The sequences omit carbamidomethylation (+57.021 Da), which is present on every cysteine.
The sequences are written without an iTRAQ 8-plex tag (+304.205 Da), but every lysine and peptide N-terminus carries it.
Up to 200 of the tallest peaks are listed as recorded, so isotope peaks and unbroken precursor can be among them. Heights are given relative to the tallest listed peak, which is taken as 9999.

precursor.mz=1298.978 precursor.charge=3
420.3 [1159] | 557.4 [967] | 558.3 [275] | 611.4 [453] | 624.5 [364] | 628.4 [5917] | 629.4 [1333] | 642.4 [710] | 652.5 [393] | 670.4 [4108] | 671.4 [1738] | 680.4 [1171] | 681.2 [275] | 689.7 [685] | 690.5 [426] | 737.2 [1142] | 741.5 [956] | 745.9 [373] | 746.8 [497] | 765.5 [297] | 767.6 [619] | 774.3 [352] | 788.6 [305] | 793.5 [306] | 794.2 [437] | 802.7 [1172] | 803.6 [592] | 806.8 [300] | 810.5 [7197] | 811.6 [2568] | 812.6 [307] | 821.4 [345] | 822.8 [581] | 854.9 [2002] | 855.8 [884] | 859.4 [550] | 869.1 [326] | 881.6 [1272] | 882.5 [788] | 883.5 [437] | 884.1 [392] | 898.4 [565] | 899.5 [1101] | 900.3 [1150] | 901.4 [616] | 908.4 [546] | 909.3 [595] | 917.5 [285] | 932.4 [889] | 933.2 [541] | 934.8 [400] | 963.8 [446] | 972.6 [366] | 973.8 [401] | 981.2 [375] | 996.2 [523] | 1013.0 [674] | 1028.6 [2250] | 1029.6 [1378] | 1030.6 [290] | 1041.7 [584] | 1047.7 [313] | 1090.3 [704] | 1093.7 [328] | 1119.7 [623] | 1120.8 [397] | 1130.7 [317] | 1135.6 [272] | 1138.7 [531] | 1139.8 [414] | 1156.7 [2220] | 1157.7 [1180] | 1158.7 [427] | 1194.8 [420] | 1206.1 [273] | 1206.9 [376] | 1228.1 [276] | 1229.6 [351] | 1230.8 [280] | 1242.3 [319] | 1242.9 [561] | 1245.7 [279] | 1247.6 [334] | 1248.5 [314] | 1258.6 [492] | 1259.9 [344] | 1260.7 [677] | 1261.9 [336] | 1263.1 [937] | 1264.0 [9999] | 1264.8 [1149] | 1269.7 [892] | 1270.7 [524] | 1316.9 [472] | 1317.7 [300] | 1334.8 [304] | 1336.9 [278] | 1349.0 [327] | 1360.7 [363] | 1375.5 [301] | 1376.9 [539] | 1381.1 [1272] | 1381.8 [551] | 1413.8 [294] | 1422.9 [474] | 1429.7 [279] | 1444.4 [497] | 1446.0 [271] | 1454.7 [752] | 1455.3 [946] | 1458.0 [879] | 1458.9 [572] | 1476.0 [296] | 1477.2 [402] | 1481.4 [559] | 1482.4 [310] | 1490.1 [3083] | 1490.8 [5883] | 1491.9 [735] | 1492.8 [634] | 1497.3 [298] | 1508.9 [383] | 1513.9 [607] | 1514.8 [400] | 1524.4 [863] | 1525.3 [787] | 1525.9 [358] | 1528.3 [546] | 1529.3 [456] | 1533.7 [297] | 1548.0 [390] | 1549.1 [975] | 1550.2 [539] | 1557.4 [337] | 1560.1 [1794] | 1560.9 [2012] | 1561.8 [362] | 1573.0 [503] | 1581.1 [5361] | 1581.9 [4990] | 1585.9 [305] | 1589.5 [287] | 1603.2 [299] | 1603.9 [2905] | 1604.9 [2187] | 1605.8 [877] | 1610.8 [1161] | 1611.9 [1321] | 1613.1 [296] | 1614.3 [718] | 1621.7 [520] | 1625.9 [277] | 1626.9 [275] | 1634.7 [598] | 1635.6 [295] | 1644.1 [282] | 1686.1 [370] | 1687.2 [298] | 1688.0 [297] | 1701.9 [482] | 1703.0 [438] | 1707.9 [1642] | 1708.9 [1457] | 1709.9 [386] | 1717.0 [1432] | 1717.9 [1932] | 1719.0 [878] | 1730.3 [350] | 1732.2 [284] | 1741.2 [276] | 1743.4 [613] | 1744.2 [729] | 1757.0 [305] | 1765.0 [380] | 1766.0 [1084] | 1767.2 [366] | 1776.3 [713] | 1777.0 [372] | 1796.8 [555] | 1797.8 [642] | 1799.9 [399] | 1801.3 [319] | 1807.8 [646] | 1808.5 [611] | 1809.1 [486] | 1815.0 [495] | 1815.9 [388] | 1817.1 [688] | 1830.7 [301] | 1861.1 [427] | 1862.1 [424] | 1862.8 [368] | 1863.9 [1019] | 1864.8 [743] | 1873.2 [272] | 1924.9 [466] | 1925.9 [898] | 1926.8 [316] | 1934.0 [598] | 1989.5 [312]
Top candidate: no confident match

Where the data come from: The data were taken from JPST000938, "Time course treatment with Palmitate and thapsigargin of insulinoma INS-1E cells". Species of origin: Rattus rattus. Experimental condition: material: INS-1E insulinoma cells; strain: INS-1E. Protease for the digest: trypsin. Instrument = LTQ Orbitrap Velos; fragmentation = CID. Expect fragment mass errors of up to 0.5 m/z.